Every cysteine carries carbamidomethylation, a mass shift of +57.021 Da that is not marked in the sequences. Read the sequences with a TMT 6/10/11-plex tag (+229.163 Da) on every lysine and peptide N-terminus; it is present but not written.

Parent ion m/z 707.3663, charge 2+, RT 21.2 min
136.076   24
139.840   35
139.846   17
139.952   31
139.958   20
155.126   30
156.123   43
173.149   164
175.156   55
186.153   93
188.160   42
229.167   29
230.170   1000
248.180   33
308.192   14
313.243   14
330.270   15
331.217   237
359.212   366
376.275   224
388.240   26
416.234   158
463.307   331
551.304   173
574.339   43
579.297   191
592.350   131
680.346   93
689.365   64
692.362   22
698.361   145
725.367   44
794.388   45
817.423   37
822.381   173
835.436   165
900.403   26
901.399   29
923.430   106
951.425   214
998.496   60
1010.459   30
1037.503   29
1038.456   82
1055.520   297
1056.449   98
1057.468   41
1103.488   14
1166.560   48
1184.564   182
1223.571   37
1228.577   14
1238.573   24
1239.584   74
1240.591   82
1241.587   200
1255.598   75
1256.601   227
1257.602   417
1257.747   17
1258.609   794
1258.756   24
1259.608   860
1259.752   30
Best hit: EGYENESK (prob. 0.99)
Modified residues: only the fixed ones | Theoretical neutral mass: 1412.7189 Da | Precursor error: -0.6 ppm | Bond coverage: 6 of 7 | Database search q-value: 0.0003 | Protein: Guanylate-binding protein 2 (Gbp2, Q63663) | Organism: Rattus norvegicus | Neutral mass: 1412.718 Da | Residues the ladder does not order: E4-N5
Ion assignments:
136.076   24 = Imm-Y
139.840   35 = unassigned
139.846   17 = unassigned
139.952   31 = unassigned
139.958   20 = unassigned
155.126   30 = unassigned
156.123   43 = unassigned
173.149   164 = unassigned
175.156   55 = unassigned
186.153   93 = unassigned
188.160   42 = unassigned
229.167   29 = unassigned
230.170   1000 = cleaved tag
248.180   33 = unassigned
308.192   14 = unassigned
313.243   14 = unassigned
330.270   15 = unassigned
331.217   237 = a1
359.212   366 = b1
376.275   224 = y1
388.240   26 = a2
416.234   158 = b2
463.307   331 = y2
551.304   173 = a3
574.339   43 = y3-18
579.297   191 = b3
592.350   131 = y3
680.346   93 = unassigned
689.365   64 = y4-17
692.362   22 = unassigned
698.361   145 = parent-18(2+)
725.367   44 = unassigned
794.388   45 = a5
817.423   37 = y5-18
822.381   173 = b5
835.436   165 = y5
900.403   26 = unassigned
901.399   29 = unassigned
923.430   106 = a6
951.425   214 = b6
998.496   60 = y6
1010.459   30 = a7
1037.503   29 = y7-18
1038.456   82 = b7
1055.520   297 = y7
1056.449   98 = unassigned
1057.468   41 = unassigned
1103.488   14 = unassigned
1166.560   48 = unassigned
1184.564   182 = unassigned
1223.571   37 = unassigned
1228.577   14 = unassigned
1238.573   24 = unassigned
1239.584   74 = unassigned
1240.591   82 = unassigned
1241.587   200 = unassigned
1255.598   75 = unassigned
1256.601   227 = unassigned
1257.602   417 = unassigned
1257.747   17 = unassigned
1258.609   794 = unassigned
1258.756   24 = unassigned
1259.608   860 = unassigned
1259.752   30 = unassigned

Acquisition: The sample analysed here came from Rattus norvegicus. The digestion used trypsin. The instrument was Q Exactive, and the fragmentation method was HCD.